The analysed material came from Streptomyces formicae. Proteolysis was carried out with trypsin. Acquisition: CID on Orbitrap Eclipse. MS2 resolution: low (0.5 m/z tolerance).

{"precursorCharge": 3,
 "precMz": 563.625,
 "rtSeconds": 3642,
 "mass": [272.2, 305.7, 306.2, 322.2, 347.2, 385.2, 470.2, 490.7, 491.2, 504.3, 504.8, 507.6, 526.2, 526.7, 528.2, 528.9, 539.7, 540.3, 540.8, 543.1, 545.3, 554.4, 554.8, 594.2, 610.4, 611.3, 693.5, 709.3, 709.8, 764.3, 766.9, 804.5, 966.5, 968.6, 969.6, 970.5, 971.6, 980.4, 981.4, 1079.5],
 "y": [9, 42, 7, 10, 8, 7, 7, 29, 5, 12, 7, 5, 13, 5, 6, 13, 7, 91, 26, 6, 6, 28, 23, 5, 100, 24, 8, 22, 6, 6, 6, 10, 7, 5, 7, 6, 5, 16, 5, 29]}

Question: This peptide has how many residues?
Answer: Peptide length = 12 residues.

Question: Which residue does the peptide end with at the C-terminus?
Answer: That is arginine (R).

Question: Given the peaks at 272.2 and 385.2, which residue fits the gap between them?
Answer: For a gap of 113.0, the match is leucine or isoleucine (L/I), with residue mass 113.1.

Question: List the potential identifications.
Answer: (tmtpro)-C(cam)EVGDDVPQLPR (99%)

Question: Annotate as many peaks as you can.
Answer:
272.2 → y2
305.7 → y5²⁺
347.2 → b3²⁺ or y6-NH3²⁺
385.2 → y3
470.2 → y8²⁺
490.7 → b6²⁺
540.3 → b7²⁺
594.2 → b2
610.4 → y5
611.3 → y5 isotope
693.5 → b3
709.3 → b10²⁺ or y6
980.4 → b6
981.4 → b6 isotope
1079.5 → b7

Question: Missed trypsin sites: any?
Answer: No, none.

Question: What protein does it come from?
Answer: protein-serine/threonine phosphatase (KY5_5165c, A0A291QFE6), residues 578 to 589; the same sequence is also encoded elsewhere (other genes: 1).